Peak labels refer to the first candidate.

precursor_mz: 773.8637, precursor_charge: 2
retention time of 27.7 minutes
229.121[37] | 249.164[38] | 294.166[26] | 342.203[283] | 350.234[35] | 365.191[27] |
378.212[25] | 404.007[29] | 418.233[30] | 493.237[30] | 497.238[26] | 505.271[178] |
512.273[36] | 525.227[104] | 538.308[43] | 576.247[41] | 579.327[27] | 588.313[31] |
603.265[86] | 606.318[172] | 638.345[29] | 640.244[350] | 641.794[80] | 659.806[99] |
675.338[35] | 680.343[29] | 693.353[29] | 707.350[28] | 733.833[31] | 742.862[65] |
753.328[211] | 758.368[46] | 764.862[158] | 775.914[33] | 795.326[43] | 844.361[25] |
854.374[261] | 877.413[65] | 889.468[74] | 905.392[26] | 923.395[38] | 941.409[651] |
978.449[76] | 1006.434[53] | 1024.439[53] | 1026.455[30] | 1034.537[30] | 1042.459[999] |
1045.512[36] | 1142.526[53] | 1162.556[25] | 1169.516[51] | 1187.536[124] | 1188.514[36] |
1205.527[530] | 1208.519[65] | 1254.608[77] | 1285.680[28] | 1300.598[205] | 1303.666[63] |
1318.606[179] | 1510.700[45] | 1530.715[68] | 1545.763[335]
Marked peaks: 229.12 b2, 342.20 b3, 365.19 y3, 505.27 b4, 576.25 y5-CH4SO, 588.31 b5-H2O, 603.27 y10²⁺, 606.32 b5, 640.24 y5, 659.81 y11²⁺, 675.34 b6-H2O, 693.35 b6, 707.35 y12-H2O²⁺, 753.33 y6, 764.86 p-H2O²⁺, 854.37 y7, 877.41 y8-CH4SO, 889.47 b8-H2O, 923.40 y8-H2O, 941.41 y8, 1024.44 y9-H2O, 1042.46 y9, 1188.51 y10-NH3, 1205.53 y10, 1254.61 y11-CH4SO, 1300.60 y11-H2O, 1318.61 y11
Possible peptides:
* DILYTSTLDC[+57.0215]AM[+15.9949]K (very high)
Formula: C65H107N15O24S2; Calculated monoisotopic mass: 1545.7055 Da; Error: +4.8 ppm; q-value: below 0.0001

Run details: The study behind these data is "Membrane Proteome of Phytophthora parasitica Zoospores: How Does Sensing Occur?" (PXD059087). The sample was obtained from Phytophthora nicotianae. The sample: material: zoospore flagella membrane fraction; time: zoospore stage; medium: V8 liquid medium, then 2% water agar for 7 days, zoospores released in water; extract: membrane-enriched (Mem-PER), SDS-PAGE gel band in-gel tryptic digest. Cleaved with trypsin. What were the spectra measured on? timsTOF Pro.